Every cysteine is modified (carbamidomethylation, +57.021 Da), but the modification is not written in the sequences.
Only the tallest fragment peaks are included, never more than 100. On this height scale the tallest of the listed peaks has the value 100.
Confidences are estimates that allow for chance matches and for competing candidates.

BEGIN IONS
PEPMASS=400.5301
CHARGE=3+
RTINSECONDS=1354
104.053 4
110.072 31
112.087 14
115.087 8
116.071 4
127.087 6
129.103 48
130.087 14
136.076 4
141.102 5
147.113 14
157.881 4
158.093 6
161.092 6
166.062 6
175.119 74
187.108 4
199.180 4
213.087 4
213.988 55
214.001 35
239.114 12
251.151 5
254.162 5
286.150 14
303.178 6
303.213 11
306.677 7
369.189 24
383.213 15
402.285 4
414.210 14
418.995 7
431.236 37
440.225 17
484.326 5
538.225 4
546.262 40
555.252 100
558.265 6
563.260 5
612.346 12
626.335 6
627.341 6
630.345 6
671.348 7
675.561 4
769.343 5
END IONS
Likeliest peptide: RPDADVDQQR (99%)
Mods: none
Molecular formula: C47H78N18O19
Intensity explained: 50%
Bond coverage: 8 of 9
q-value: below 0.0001
Taxon: Homo sapiens
Annotated peaks: 175.119 [y1+ +R] | 303.178 [y2+ +Q] | 431.236 [y3+ +Q] | 546.262 [y4+ +D] | 254.162 [b2+ +RP] | 369.189 [b3+ +D] | 440.225 [b4+ +A] | 555.252 [b5+ +D] | 769.343 [b7+ +VD] | 158.093 [y1-NH3+] | 286.150 [y2-NH3+] | 414.210 [y3-NH3+] | 538.225 [b5-NH3+] | 213.087 [int(PD)] | 112.087 [imm(R-NH3)]

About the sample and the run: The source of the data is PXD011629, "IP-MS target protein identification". For digestion, trypsin was used. Fragmentation method: HCD.